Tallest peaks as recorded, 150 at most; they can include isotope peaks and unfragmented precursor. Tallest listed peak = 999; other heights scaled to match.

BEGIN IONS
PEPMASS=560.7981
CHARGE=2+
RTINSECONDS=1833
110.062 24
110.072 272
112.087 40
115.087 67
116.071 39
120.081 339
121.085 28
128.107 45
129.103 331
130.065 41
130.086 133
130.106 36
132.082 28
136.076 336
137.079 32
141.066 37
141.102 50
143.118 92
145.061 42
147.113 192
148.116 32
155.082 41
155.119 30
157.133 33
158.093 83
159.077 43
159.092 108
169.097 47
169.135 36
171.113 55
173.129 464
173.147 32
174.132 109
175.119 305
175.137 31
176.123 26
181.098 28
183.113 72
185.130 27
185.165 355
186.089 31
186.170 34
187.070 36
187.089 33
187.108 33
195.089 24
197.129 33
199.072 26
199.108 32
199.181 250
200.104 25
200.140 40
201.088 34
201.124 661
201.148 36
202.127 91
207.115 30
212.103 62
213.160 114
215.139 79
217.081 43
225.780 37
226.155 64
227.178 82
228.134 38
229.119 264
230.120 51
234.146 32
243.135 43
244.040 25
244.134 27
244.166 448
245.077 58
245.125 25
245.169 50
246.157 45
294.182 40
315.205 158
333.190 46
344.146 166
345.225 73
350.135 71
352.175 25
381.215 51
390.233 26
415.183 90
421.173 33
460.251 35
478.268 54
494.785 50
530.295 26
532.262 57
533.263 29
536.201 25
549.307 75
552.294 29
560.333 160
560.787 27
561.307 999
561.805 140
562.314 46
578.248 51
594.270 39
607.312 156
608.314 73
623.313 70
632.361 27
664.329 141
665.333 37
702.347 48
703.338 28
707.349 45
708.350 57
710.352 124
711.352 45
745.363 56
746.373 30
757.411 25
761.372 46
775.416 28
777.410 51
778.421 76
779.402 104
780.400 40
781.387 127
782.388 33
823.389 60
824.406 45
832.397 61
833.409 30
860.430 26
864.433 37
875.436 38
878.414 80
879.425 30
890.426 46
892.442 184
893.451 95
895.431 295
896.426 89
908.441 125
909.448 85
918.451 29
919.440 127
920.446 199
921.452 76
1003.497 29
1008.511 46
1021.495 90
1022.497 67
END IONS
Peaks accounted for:
- imm. F, 120.081
- imm. F iso1, 121.085
- y(1)-H2O, 129.103
- y(1)-NH3, 130.086
- y(1)-H2O iso1, 130.106
- y(1), 147.113
- y(1) iso1, 148.116
- a(2), 185.165
- a(2) iso1, 186.170
- b(2), 213.160
- y(2), 294.182
- y(3), 381.215
- y(5), 607.312
- y(5) iso1, 608.314
- y(7), 779.402
- y(7) iso1, 780.400
- y(8)-H2O, 890.426
- y(8), 908.441
- y(8) iso1, 909.448
Ranking:
* VIEATPESFK (99%)
Mods: none | Elemental formula: C51H81N11O17 | Error: +0.4 ppm | Backbone bonds with an ion: 6 of 9 | Measured neutral mass: 1119.582 Da | Order not fixed by the main ion series: V1-I2, A4-T5, P6-E7

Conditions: Proteolysis: trypsin. Fragmentation type: HCD.